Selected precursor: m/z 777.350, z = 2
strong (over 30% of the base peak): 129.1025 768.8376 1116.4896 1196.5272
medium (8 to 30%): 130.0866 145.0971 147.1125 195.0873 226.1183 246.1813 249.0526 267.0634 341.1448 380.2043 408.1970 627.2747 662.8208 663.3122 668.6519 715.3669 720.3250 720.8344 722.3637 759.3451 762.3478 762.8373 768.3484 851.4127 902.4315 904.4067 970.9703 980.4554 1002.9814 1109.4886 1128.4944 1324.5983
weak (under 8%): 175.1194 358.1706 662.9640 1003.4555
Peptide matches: {"NDKSEEEQSSSSVK": "confident"}
Explained intensity: 50%
Bond coverage: 9 of 13
Protein's organism: Homo sapiens
Order not fixed by the main ion series: Q8-S12
Fragment annotation:
1196.5272  y11
129.1025  y1-H2O
768.8376  prec-NH3^2+
662.8208  y12^2+
768.3484  prec-H2O^2+
1109.4886  y10
980.4554  y9
722.3637  y7
851.4127  y8
246.1813  y2
720.3250  y13^2+
147.1125  y1
130.0866  y1-NH3
1324.5983  y12
341.1448  b3-NH3
358.1706  b3

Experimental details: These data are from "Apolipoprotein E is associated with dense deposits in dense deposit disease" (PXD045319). The sample material stems from Homo sapiens. Experimental condition: material: laser-microdissected glomeruli (FFPE kidney biopsy). The digest was prepared with trypsin.